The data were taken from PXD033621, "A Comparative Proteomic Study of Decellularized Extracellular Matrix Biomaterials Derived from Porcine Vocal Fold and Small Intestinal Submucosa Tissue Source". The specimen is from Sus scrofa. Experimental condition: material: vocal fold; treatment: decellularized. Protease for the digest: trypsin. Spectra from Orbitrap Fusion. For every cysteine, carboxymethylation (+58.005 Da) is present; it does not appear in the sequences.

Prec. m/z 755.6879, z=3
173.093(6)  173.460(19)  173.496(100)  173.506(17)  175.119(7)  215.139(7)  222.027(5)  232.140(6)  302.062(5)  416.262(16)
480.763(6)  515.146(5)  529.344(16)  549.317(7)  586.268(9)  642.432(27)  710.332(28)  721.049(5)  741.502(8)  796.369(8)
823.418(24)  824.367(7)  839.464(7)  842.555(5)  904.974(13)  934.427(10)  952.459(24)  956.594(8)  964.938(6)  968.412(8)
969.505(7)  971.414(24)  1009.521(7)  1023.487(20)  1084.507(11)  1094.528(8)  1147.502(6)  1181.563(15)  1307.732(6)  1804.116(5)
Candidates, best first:
1. KYDADSSGFISAAELCNFLR | 90%
Molecular formula: C99H149N25O34S | Error: -0.0 ppm | Explained intensity: 34% | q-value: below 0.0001 | Observed mass: 2264.042 Da | Order taken from the database: K1-F9, N17-L19
Explained peaks: 175.119 (y1) | 549.317 (y4) | 586.268 (b11^2) | 710.332 (y5) | 823.418 (y6) | 952.459 (y7) | 971.414 (b9) | 1023.487 (y8) | 1084.507 (b10) | 1094.528 (y9) | 1181.563 (y10)